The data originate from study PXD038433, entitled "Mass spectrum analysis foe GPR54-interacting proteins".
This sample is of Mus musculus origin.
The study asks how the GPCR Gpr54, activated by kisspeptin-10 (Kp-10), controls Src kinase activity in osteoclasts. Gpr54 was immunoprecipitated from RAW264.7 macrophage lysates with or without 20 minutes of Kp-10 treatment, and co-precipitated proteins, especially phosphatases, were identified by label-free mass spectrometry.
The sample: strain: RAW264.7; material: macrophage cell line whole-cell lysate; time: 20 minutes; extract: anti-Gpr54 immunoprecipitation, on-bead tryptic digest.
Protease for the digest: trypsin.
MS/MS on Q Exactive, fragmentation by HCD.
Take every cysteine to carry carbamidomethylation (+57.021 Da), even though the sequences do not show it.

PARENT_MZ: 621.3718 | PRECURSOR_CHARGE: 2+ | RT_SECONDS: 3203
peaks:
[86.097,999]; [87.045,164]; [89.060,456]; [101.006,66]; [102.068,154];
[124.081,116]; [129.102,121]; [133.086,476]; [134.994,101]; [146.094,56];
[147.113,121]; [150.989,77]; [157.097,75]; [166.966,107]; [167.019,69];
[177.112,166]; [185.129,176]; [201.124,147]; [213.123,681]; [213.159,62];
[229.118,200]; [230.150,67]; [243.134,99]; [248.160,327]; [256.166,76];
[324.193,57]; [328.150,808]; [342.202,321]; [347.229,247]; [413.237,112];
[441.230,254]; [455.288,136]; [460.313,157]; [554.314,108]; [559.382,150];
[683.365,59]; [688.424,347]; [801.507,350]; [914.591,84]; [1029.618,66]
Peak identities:
- 86.097: imm(L/I)
- 129.102: y1-18
- 147.113: y1
- 185.129: a2
- 201.124: VT internal
- 213.123: b2
- 213.159: VL internal
- 229.118: LD internal
- 230.150: y2-18
- 243.134: IE internal
- 248.160: y2
- 328.150: b3
- 342.202: LDL internal
- 347.229: y3
- 413.237: a4
- 441.230: b4
- 455.288: LDLI internal
- 460.313: y4
- 554.314: b5
- 559.382: y5
- 683.365: b6
- 688.424: y6
- 801.507: y7
- 914.591: y8
- 1029.618: y9
Leading candidate: [Formyl]-ALDLIEVLVTK
Probability correct: 85%
Modifications: formylation on the N-terminus
Formula: C57H100N12O18
Explained intensity: 74%
Cleavages seen: 9 of 10
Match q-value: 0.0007
Protein: Myb-binding protein 1A (Mybbp1a, Q7TPV4)
Organism: Mus musculus
Neutral mass: 1240.729 Da